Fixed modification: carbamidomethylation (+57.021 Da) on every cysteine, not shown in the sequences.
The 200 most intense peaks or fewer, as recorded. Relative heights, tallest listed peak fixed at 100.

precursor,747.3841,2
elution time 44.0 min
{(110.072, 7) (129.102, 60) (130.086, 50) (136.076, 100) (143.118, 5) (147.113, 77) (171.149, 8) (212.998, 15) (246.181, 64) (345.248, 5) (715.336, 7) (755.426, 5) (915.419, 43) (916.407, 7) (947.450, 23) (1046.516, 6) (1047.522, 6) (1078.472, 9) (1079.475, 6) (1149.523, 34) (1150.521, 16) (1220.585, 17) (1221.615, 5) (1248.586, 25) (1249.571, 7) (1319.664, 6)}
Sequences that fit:
- SDIRQDAEYAVVK	0.99
Elemental formula: C64H104N18O23
Calculated mass: 1492.7522 Da
Error: +1.0 ppm
Explained intensity: 84%
Bond coverage: 6 of 12
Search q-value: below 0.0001
Measured neutral mass: 1492.754 Da
Residues whose order the peaks leave open: S1-D6, A7-E8
Fragment assignments: 147.113: y1; 246.181: y2; 345.248: y3; 715.336: b6; 915.419: b8; 1078.472: b9; 1149.523: b10; 1248.586: b11; 129.102: y1-H2O; 130.086: y1-NH3; 1220.585: a11; 136.076: imm. Y; 1079.475: b9 iso1; 1150.521: b10 iso1

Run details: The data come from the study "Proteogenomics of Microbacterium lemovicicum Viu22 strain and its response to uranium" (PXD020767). Species: Microbacterium sp. LEw-1055. Experimental condition: strain: Viu22. Digested with trypsin. Spectrometer: Q Exactive HF.